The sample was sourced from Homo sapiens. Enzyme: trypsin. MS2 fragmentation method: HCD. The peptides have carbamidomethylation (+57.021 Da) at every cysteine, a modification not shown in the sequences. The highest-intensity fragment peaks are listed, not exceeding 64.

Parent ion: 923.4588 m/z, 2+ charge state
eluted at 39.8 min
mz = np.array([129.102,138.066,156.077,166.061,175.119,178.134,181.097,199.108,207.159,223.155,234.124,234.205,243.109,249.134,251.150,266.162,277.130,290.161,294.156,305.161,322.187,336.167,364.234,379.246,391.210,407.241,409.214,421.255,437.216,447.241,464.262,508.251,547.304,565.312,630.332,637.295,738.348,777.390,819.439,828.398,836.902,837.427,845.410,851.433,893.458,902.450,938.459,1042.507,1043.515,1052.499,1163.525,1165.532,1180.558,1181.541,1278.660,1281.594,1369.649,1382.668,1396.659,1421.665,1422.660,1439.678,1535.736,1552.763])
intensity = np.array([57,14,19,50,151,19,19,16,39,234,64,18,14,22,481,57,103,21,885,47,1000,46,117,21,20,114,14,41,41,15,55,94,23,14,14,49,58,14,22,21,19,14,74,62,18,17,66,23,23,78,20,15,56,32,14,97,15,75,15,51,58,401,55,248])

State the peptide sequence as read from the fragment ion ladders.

The neutral mass is 1844.903 Da for the 2+ precursor at m/z 923.4588.

y series | from C-terminus | start H2O + H+ (19.018):
y1 175.119: +156.101 = R
y2 322.187: +147.068 = F
y3 437.216: +115.029 = D
y4 508.251: +71.035 = A
y5 637.295: +129.044 = E
y6 738.348: +101.053 = T
y7 851.433: +113.085 = L/I
y8 938.459: +87.026 = S
y9 1052.499: +114.040 = N
y10 1180.558: +128.059 = Q
y11 1281.594: +101.036 = T
y13 1439.678: +158.084 = perhaps A + S, or G + T (order unknown)
y14 1552.763: +113.085 = L/I
Gap between the last y ion and the whole peptide (MH+): 293.15 = perhaps H + R (order unknown)

Beginning at a proton (1.007), read the b ions from the N-terminus:
b2 294.156: +293.149 = perhaps H + R (order unknown)
b3 407.241: +113.085 = L/I
b4 464.262: +57.021 = G
b5 565.312: +101.050 = T

Sequence with mass gaps: [293.149 Da]LGTTQNSLTEADFR. I and L are not distinguished.

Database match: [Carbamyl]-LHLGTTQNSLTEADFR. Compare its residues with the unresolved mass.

Gap 293.149 -> [Carbamyl]-LH (293.149)
Calculated mass 1844.902 Da; observed 1844.903 Da.

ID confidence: secure, 99%
Peak identities: [(129.102, "a1"), (175.119, "y1"), (223.155, "internal HL-CO"), (243.109, "internal QN"), (251.150, "internal HL"), (266.162, "a2"), (294.156, "b2"), (305.161, "y2-NH3"), (322.187, "y2"), (379.246, "a3"), (407.241, "b3"), (437.216, "y3"), (464.262, "b4"), (508.251, "y4"), (547.304, "b5-H2O"), (565.312, "b5"), (637.295, "y5"), (738.348, "y6"), (777.390, "b7-NH3"), (836.902, "y15-NH3++"), (845.410, "y15++"), (851.433, "y7"), (938.459, "y8"), (1052.499, "y9"), (1163.525, "y10-NH3"), (1180.558, "y10"), (1281.594, "y11"), (1382.668, "y12"), (1421.665, "y13-H2O"), (1422.660, "y13-NH3"), (1439.678, "y13"), (1535.736, "y14-NH3"), (1552.763, "y14")]